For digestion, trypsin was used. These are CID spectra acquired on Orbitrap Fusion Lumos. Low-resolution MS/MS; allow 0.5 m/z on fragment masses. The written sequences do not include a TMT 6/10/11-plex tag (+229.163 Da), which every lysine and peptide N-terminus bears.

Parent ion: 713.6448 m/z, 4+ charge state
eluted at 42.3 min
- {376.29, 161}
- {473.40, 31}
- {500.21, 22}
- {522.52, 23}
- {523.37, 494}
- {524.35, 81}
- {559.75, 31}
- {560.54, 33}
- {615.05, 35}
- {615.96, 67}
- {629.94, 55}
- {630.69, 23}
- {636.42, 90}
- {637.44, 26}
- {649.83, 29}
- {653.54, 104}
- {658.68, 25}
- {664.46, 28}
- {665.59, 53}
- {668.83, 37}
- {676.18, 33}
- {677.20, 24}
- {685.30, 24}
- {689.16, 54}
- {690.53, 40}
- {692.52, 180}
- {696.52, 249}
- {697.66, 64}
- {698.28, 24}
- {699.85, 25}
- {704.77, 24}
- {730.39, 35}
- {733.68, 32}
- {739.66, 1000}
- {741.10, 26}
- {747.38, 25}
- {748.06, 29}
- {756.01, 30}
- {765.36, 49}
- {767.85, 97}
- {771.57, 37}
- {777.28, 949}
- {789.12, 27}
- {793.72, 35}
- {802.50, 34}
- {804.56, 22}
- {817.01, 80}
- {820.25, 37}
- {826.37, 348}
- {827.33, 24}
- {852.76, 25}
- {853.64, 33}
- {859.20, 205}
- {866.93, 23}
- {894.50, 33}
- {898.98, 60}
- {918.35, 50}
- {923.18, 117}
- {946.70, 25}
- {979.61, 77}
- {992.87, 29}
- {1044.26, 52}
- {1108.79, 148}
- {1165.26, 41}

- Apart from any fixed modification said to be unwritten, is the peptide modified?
  Affirmative: oxidation on M6.

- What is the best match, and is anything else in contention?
  EHLVDM[Oxidation]GITHGPAIQIEELFK, almost certain, 99%

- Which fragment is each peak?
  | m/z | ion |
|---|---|
| 376.29 | y1 |
| 523.37 | y2 |
| 636.42 | y3 |
| 765.36 | y4 |
| 894.50 | y5 |
| 802.50 | b13^2+ |
| 859.20 | b14^2+ |
| 923.18 | b15^2+ |
| 979.61 | b16^2+ |
| 653.54 | b16^3+ |
| 696.52 | b17^3+ |
| 1108.79 | b18^2+ |
| 739.66 | b18^3+ |
| 1165.26 | b19^2+ |
| 777.28 | b19^3+ |
| 826.37 | b20^3+ |
| 524.35 | y2 M+1 |
| 637.44 | y3 M+1 |

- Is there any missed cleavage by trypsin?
  None present.